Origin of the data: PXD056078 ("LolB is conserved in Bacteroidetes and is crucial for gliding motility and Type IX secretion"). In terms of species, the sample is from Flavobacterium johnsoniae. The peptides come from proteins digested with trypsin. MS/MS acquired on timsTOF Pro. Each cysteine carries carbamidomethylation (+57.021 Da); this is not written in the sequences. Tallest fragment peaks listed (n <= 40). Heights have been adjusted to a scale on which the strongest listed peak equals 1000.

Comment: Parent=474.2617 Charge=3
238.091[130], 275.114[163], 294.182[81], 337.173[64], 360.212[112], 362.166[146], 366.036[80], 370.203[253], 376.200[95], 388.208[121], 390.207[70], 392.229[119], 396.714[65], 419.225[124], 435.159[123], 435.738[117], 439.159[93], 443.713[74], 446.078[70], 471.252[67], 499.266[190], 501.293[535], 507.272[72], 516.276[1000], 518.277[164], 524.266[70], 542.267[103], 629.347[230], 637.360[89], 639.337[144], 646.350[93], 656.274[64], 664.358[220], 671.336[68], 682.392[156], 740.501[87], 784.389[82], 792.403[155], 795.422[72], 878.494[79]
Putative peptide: HHLLYQLPTGGGK
How sure: 0.99
Modifications: none
Chemical formula: C65H101N19O17
Theoretical neutral mass: 1419.7623 Da
Intensity explained: 46%
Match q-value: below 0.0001
Measured neutral mass: 1419.763 Da
Order taken from the database: H1-L3, T9-K13
Assignments: 360.212 a3 | 370.203 b3-H2O | 388.208 b3 | 396.714 b6²⁺ | 419.225 y5 | 501.293 b4 | 516.276 y6 | 646.350 b5-H2O | 664.358 b5 | 792.403 b6